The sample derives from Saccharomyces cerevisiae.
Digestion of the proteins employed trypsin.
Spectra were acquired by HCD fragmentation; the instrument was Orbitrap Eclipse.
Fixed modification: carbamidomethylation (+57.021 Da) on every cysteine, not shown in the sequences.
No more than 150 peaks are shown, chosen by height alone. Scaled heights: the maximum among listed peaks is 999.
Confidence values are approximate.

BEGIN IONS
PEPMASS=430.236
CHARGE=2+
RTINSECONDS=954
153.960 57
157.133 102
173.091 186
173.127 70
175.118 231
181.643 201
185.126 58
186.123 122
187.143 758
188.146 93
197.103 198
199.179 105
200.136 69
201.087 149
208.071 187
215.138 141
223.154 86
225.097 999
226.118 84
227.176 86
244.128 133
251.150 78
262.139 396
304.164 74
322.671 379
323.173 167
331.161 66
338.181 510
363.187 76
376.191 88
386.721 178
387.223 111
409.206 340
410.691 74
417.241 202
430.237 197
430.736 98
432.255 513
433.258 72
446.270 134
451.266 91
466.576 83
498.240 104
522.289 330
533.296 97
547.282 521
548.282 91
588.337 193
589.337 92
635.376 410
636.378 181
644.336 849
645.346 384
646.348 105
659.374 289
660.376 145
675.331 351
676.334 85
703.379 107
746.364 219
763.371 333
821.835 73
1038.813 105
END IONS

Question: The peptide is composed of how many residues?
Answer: The peptide has 7 residues.

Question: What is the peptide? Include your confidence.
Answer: SHILFDK, near certain, 99%

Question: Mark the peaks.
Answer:
197.103: a2
225.097: b2
244.128: y2-H2O
262.139: y2
338.181: b3
386.721: y6++
387.223: y6++ M+1
409.206: y3
430.237: prec++
430.736: prec++ M+1
451.266: b4
522.289: y4
635.376: y5
636.378: y5 M+1